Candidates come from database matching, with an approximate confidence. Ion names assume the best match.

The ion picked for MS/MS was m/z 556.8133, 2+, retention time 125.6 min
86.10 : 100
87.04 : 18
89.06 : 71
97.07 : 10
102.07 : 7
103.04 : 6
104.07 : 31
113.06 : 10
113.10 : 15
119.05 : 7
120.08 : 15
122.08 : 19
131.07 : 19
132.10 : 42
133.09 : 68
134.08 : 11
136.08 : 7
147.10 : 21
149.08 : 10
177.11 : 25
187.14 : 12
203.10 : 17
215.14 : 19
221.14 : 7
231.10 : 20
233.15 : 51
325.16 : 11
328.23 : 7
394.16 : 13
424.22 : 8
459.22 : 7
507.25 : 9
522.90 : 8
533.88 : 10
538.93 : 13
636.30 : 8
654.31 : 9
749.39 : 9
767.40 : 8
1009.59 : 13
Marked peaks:
m/z 132.10: y1+ +I
m/z 233.15: y2+ +T
m/z 231.10: b2+ +TE
m/z 394.16: b3+ +Y
m/z 507.25: b4+ +L
m/z 654.31: b5+ +F
m/z 767.40: b6+ +L
m/z 215.14: y2-H2O+
m/z 328.23: y3-H2O+
m/z 636.30: b5-H2O+
m/z 749.39: b6-H2O+
m/z 203.10: a2+
m/z 424.22: int. YLF
m/z 86.10: imm. L/I
m/z 120.08: imm. F
m/z 136.08: imm. Y
Assignment: TEYLFLLTI 99%
Theoretical neutral mass: 1111.6165 Da; Error: -4.0 ppm; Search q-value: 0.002; Source protein: Calcium uptake protein 2, mitochondrial (MICU2, Q8IYU8); Protein's organism: Homo sapiens; Residues the ladder does not order: T1-E2

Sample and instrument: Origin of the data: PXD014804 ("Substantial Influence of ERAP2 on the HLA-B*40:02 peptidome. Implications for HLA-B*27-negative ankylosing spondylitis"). The sample was prepared from Homo sapiens. The peptides went into the measurement without being digested by a protease. MS instrument: Q Exactive | fragmentation: HCD.